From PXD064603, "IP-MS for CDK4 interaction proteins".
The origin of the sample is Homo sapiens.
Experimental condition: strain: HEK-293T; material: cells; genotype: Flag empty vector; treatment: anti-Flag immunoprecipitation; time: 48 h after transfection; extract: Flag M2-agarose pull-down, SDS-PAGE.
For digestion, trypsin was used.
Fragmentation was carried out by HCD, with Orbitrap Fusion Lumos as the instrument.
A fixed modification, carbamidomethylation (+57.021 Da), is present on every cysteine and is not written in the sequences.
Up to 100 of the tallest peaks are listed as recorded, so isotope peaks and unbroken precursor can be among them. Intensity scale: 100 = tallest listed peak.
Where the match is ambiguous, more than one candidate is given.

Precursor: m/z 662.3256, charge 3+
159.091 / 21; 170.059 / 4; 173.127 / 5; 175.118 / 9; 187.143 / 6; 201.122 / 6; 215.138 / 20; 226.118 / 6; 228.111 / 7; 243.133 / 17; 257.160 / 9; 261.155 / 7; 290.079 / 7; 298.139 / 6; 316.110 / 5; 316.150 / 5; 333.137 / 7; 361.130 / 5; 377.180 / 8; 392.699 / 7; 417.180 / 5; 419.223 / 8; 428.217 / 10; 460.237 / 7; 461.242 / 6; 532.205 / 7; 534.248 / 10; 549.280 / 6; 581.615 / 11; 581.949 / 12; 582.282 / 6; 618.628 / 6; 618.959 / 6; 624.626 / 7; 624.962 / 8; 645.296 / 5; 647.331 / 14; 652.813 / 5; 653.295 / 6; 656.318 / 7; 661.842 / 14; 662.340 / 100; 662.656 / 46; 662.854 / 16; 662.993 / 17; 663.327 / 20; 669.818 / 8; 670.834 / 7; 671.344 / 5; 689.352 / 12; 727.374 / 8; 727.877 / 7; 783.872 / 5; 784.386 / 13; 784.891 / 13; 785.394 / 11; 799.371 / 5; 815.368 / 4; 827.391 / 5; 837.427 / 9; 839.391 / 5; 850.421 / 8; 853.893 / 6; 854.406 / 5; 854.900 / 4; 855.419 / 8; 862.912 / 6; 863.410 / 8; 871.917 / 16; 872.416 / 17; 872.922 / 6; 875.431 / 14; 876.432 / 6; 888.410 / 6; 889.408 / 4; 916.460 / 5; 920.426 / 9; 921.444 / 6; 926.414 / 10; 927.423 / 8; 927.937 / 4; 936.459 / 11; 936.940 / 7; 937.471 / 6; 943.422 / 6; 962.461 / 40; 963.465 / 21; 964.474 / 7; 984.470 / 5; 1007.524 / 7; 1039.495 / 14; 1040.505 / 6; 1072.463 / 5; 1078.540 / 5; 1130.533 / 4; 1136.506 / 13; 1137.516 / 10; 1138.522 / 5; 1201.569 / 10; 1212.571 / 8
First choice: no peptide assigned
Neutral mass: 1983.955 Da